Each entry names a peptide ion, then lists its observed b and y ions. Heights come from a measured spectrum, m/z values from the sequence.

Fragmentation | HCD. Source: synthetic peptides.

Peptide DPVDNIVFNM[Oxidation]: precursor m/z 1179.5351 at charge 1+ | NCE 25
  166.053 / 3 = y1
  213.087 / 1 = b2
  280.096 / 14 = y2
  312.155 / 10 = b3
  427.165 / 23 = y3
  526.233 / 20 = y4
  541.225 / 30 = b5
  639.317 / 6 = y5
  654.309 / 100 = b6
  753.378 / 87 = b7
  868.387 / 2 = y7
  900.446 / 31 = b8
  1014.489 / 11 = b9
  1064.508 / 1 = y9

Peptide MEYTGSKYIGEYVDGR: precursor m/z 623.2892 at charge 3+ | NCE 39
  175.119 / 28 = y1
  232.140 / 100 = y2
  261.090 / 43 = b2
  347.167 / 16 = y3
  424.154 / 3 = b3
  446.236 / 14 = y4
  609.299 / 27 = y5
  672.333 / 3 = y12++
  738.342 / 10 = y6
  795.363 / 71 = y7
  908.447 / 40 = y8
  960.413 / 4 = b8
  1071.510 / 40 = y9
  1199.605 / 6 = y10
  1343.659 / 7 = y12

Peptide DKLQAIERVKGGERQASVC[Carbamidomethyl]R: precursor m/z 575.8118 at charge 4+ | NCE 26
  175.119 / 2 = y1
  244.129 / 13 = b2
  357.213 / 8 = b3
  438.727 / 1 = y7++
  477.772 / 1 = b8++
  485.272 / 2 = b4
  501.604 / 4 = y13+++
  527.306 / 1 = b9++
  527.634 / 1 = b14+++
  544.618 / 3 = y14+++
  556.309 / 1 = b5
  560.270 / 7 = y10++
  582.313 / 8 = y15+++
  591.354 / 3 = b10++
  592.287 / 1 = y5
  605.992 / 27 = y16+++
  624.317 / 2 = y11++
  648.678 / 59 = y17+++
  673.852 / 2 = y12++
  686.373 / 100 = y18+++
  720.346 / 1 = y6

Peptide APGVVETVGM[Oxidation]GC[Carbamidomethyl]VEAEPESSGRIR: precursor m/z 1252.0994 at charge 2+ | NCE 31
  175.119 / 51 = y1
  226.119 / 8 = b3
  288.203 / 9 = y2
  325.187 / 17 = b4
  424.255 / 14 = b5
  553.298 / 14 = b6
  588.358 / 8 = y5
  654.346 / 12 = b7
  675.390 / 45 = y6
  753.414 / 20 = b8
  901.485 / 100 = y8
  957.471 / 9 = b10
  975.954 / 26 = y18++
  1030.528 / 9 = y9
  1101.565 / 43 = y10
  1168.054 / 64 = y22++
  1230.607 / 27 = y11
  1473.671 / 11 = b15
  1602.714 / 16 = b16

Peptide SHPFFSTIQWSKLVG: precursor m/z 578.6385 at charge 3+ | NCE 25
  175.108 / 19 = y2
  225.098 / 39 = b2
  288.192 / 1 = y3
  345.203 / 9 = y6++
  352.164 / 5 = b6++
  402.687 / 6 = b7++
  409.232 / 20 = y7++
  416.287 / 12 = y4
  459.229 / 7 = b8++
  465.774 / 2 = y8++
  469.219 / 6 = b4
  503.319 / 34 = y5
  516.298 / 2 = y9++
  523.259 / 6 = b9++
  616.288 / 18 = b5
  616.298 / 18 = b10++
  659.814 / 6 = b11++
  689.398 / 82 = y6
  703.320 / 8 = b6
  723.862 / 45 = b12++
  755.409 / 2 = y13++
  780.404 / 100 = b13++
  804.367 / 54 = b7
  817.457 / 48 = y7
  829.938 / 5 = b14++
  917.452 / 25 = b8
  930.541 / 4 = y8
  1045.510 / 20 = b9
  1231.589 / 7 = b10
  1318.621 / 11 = b11

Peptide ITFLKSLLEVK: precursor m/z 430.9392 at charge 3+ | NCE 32
  147.113 / 52 = y1
  215.139 / 27 = b2
  246.181 / 71 = y2
  362.207 / 8 = b3
  375.224 / 15 = y3
  408.763 / 23 = y7++
  465.305 / 23 = y8++
  488.308 / 28 = y4
  538.839 / 34 = y9++
  589.363 / 54 = y10++
  601.392 / 16 = y5
  688.424 / 100 = y6
  690.419 / 10 = b6
  803.503 / 7 = b7
  816.519 / 91 = y7
  929.603 / 44 = y8
  1076.671 / 2 = y9